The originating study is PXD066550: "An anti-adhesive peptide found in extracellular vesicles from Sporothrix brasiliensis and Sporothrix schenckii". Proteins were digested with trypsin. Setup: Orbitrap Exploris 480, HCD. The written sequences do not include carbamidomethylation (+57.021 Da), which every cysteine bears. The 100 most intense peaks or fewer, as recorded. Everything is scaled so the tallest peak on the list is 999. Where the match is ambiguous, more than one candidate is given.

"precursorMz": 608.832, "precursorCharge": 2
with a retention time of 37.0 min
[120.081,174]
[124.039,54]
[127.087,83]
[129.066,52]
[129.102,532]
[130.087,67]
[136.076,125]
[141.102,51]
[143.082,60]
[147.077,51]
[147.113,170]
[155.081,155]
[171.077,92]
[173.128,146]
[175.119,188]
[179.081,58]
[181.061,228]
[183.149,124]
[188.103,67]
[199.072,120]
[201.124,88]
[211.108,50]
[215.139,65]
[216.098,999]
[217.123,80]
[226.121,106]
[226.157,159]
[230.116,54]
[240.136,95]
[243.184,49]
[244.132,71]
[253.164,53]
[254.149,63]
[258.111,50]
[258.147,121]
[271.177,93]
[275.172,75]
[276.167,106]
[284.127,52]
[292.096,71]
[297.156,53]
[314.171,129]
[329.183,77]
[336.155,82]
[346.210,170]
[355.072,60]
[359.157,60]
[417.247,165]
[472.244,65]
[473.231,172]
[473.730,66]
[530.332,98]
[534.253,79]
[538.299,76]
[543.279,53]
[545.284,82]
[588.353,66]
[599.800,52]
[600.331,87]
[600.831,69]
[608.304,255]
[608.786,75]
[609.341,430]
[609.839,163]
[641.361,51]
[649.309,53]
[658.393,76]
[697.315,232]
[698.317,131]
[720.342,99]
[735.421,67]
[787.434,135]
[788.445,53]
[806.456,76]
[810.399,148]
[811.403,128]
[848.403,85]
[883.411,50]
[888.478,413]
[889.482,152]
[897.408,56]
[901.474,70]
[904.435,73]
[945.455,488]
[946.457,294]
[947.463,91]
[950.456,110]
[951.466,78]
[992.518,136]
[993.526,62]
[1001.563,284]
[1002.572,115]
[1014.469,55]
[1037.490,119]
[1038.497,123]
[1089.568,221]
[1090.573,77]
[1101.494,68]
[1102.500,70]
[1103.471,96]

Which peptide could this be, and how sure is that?
1) SQITEQLAAQK 99%

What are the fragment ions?
129.102	y1-H2O
130.087	y1-NH3
147.113	y1
188.103	a2
199.072	b2-NH3
216.098	b2
258.147	y2-NH3
275.172	y2
329.183	b3
346.210	y3
359.157	TEQ internal
417.247	y4
472.244	QITE internal
530.332	y5
641.361	y6-NH3
658.393	y6
787.434	y7
888.478	y8
889.482	y8 isotope
1001.563	y9
1002.572	y9 isotope

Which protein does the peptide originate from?
Eukaryotic translation initiation factor 3 subunit L (SEUCBS140593_008625, A0ABP0CPK2, Sporothrix eucalyptigena), residues 166 to 176; number of other genes with the same peptide: 2.

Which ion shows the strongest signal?
m/z 216.098 = b2; the first 2 residues (SQ), charge 1+.

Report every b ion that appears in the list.
b2 and b3.

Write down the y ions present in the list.
y1, y2, y3, y4, y5, y6, y7, y8 and y9.